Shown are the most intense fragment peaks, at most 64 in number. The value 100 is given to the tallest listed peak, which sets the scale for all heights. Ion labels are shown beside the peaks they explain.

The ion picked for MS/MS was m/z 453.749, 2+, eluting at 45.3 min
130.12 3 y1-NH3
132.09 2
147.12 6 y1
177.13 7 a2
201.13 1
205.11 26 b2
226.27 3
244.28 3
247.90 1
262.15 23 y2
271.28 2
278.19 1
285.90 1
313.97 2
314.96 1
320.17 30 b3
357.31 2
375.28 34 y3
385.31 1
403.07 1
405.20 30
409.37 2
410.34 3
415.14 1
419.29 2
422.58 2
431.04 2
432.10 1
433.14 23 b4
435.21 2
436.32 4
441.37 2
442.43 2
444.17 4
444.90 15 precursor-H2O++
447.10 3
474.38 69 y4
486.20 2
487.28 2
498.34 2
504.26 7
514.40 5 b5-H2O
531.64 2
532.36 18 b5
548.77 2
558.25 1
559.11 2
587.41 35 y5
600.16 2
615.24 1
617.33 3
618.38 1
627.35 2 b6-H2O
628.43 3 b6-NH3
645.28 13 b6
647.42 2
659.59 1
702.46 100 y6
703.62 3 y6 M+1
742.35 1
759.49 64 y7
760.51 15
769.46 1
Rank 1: FGDIVIDK [99%]
Formula: C42H67N9O13; Intensity explained: 79%; Backbone bonds with an ion: 7 of 7; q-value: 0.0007

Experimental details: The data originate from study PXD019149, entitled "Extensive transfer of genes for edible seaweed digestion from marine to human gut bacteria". Sample from Bacteroides thetaiotaomicron. Sample conditions: strain: 3731. The proteins underwent trypsin digestion. Instrument = LTQ Orbitrap Classic; fragmentation = CID. Fragments were measured at unit resolution, so match them within 0.5 m/z.